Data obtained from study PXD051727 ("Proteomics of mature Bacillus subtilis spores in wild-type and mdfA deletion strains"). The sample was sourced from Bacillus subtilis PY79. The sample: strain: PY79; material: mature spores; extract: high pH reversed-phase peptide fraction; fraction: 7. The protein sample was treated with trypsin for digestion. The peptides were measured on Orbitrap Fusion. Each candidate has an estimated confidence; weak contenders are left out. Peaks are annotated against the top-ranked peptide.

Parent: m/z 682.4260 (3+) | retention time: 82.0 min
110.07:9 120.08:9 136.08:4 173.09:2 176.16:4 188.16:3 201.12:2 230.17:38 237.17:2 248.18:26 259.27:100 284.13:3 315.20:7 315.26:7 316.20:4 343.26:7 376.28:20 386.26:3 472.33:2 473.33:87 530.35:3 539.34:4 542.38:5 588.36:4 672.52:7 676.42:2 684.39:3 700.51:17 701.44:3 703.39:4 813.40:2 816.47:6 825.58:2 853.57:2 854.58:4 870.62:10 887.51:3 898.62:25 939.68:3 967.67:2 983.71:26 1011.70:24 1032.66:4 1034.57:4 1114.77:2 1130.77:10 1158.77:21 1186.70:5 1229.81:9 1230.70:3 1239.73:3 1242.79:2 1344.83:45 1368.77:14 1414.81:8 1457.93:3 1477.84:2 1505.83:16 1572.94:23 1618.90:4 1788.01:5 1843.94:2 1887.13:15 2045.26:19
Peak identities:
376.28  y1
473.33  y2
237.17  y2++
588.36  y3
701.44  y4
816.47  y5
887.51  y6
1034.57  y7
343.26  b1
700.51  b2
898.62  b4
1011.70  b5
1158.77  b6
1229.81  b7
1344.83  b8
1457.93  b9
1572.94  b10
1230.70  y9-H2O
315.26  a1
672.52  a2
870.62  a4
983.71  a5
1130.77  a6
676.42  parent-H2O+++
2045.26  parent
120.08  imm. F
230.17  tag ion
Rank 1: (+229.16)-IK(+229.16)PTIFADLDPK(+229.16)
Conf.: confident, 99%
Elemental formula: C88[13C]12H164N17[15N]3O24 | Calculated monoisotopic mass: 2044.2541 Da | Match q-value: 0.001 | From protein: 1-pyrroline-5-carboxylate dehydrogenase 2 (putC, P94391) | Measured neutral mass: 2044.256 Da | Specificity: one end was not made by the enzyme